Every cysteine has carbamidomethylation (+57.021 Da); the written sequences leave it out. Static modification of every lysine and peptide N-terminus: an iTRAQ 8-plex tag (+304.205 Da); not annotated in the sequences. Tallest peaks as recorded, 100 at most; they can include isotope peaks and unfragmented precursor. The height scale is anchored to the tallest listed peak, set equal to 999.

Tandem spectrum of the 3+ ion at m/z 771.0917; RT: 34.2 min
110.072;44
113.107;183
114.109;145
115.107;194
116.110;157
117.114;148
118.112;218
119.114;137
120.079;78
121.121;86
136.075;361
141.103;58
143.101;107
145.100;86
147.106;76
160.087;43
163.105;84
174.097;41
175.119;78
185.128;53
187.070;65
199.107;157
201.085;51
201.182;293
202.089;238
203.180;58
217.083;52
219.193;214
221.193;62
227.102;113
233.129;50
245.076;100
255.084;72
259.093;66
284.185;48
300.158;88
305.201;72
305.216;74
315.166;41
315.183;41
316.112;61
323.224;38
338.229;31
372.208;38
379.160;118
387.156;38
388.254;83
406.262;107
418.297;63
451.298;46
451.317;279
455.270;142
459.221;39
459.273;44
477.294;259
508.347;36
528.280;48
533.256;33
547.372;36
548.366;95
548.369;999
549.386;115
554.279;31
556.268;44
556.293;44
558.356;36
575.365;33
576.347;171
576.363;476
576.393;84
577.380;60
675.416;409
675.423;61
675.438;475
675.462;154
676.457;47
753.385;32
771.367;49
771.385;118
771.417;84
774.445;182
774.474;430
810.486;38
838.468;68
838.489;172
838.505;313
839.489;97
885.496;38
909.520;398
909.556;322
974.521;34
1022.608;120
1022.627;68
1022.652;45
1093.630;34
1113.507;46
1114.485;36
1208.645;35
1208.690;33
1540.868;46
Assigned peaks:
ion	m/z
y2	548.369
b3	576.363
b4	675.438
y4	774.474
b6	909.520
Imm-Y	136.075
b5	838.505
y1	451.317
b2	477.294
reporter ion	118.112
reporter ion	115.107
reporter ion	113.107
reporter ion	116.110
internal-EP-CO	199.107
reporter ion	117.114
reporter ion	114.109
reporter ion	119.114
internal-EP	227.102
b1	406.262
internal-DE	245.076
internal-LAD	300.158
reporter ion	121.121
tag ion	305.216
b7	1022.627
internal-AD	187.070
internal-AL	185.128
internal-DE-CO	217.083
y5-H2O	885.496
b3-H2O	558.356
b9	1208.690
Interpretation: TAVVYALADEAEPEPK (99%)
Precursor error: -1.5 ppm; Matched intensity: 52%; Bond coverage: 11 of 15; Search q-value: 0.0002; Measured neutral mass: 2310.253 Da; Stretches of unproven order: A8-D9, E10-E12, P13-E14

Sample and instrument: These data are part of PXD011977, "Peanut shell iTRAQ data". Taxon: Arachis hypogaea. Digestion: trypsin. Acquired on TripleTOF 5600.